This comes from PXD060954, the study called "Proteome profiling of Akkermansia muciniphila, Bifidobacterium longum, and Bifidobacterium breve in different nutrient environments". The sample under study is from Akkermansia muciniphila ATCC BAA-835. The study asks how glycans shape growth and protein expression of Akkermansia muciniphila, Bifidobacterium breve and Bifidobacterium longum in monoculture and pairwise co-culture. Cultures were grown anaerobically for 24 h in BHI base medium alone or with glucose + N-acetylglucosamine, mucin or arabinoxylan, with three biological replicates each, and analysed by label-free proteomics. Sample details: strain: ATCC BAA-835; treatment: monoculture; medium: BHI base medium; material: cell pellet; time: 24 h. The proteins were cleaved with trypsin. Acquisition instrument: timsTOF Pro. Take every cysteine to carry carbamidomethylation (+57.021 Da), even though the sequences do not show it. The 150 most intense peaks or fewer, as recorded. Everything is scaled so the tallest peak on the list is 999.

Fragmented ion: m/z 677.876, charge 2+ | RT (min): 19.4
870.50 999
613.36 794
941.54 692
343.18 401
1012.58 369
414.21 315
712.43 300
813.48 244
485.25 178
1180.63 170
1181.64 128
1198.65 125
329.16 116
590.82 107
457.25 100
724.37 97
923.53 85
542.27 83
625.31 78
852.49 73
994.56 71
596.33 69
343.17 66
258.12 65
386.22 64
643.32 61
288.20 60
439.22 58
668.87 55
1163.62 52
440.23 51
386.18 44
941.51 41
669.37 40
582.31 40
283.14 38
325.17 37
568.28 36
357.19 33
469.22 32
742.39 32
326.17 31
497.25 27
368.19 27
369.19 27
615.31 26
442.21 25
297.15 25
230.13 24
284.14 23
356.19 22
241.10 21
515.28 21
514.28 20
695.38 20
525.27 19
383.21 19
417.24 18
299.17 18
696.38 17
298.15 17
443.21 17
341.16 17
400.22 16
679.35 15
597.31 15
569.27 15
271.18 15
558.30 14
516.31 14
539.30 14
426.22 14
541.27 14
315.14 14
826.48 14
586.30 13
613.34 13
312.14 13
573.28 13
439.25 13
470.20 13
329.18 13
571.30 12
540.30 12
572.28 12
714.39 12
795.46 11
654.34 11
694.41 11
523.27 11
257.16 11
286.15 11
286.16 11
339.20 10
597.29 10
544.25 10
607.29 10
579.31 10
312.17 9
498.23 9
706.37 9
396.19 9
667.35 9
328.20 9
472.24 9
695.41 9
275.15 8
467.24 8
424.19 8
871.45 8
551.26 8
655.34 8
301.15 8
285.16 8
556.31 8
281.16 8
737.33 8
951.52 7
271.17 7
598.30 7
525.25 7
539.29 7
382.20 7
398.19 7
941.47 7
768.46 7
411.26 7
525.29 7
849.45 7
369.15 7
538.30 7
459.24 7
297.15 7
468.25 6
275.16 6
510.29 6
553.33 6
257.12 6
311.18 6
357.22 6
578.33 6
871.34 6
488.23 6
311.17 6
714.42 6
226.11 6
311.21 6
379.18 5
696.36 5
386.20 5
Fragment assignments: 258.12 internal WA, 271.18 y2-NH3+, 286.15 internal VW, 288.20 y2+, 301.15 internal AAGT, 325.17 b3-H2O+, 326.17 internal PVE, 329.16 internal WAA, 343.18 b3+, 357.19 internal VWA, 386.18 internal WAAG, 386.22 a4+, 400.22 y3-NH3+, 414.21 b4+, 417.24 y3+, 457.25 a5+, 467.24 b5-H2O+, 485.25 b5+, 514.28 a6+, 516.31 y4+, 542.27 b6+, 590.82 y11-H2O++, 596.33 y5-NH3+, 613.36 y5+, 625.31 b7-H2O+, 643.32 b7+, 668.87 parent-H2O++, 669.37 parent-H2O++ isotope, 712.43 y6+, 714.39 a8+, 724.37 b8-H2O+, 742.39 b8+, 795.46 y7-H2O+, 813.48 y7+, 852.49 y8-H2O+, 870.50 y8+, 923.53 y9-H2O+, 941.54 y9+, 994.56 y10-H2O+, 1012.58 y10+, 1180.63 b12+, 1181.64 b12+ isotope, 1198.65 y11+
Match: GVWAAGTVPVEIR - near certain
Calculated mass: 1353.7405 Da
Cleavages seen: 11 of 12
Observed mass: 1353.737 Da
Stretches of unproven order: G1-V2